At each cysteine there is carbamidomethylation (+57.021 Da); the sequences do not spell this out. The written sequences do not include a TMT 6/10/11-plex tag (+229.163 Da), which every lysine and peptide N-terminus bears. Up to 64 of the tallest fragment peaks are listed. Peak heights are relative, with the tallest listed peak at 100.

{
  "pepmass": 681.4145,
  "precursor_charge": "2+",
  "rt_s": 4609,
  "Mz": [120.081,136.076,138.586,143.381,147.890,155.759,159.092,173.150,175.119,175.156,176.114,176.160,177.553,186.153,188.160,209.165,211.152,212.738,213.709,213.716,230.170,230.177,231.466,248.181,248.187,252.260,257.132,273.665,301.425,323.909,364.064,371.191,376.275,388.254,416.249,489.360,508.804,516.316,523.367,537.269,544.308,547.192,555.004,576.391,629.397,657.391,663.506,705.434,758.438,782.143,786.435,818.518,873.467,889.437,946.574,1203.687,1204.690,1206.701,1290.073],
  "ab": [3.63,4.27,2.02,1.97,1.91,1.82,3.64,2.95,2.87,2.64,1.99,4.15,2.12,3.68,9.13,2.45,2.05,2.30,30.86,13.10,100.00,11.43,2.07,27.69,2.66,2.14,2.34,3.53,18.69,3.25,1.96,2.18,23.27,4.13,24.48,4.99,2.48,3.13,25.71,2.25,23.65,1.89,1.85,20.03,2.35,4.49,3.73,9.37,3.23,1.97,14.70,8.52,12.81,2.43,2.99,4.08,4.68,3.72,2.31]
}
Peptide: WQLESLK - 0.99
PTMs: only the fixed ones | Elemental formula: C58[13C]8H106N12[15N]2O16 | Intensity explained: 54% | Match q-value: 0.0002 | Protein's organism: Mus musculus | Measured neutral mass: 1360.814 Da | Residues whose order the peaks leave open: none
Fragment assignments: {"immonium W": 159.092, "cleaved tag": 230.170, "int QLE": 371.191, "y1": 376.275, "a1": 388.254, "b1": 416.249, "y2": 489.360, "a2": 516.316, "b2": 544.308, "y3": 576.391, "a3": 629.397, "b3": 657.391, "y4": 705.434, "a4": 758.438, "b4": 786.435, "y5": 818.518, "b5": 873.467, "y6": 946.574}

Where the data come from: Sampled organism(s): Mus musculus. Enzymatic digestion was performed using trypsin. MS instrument: Q Exactive HF | fragmentation: HCD.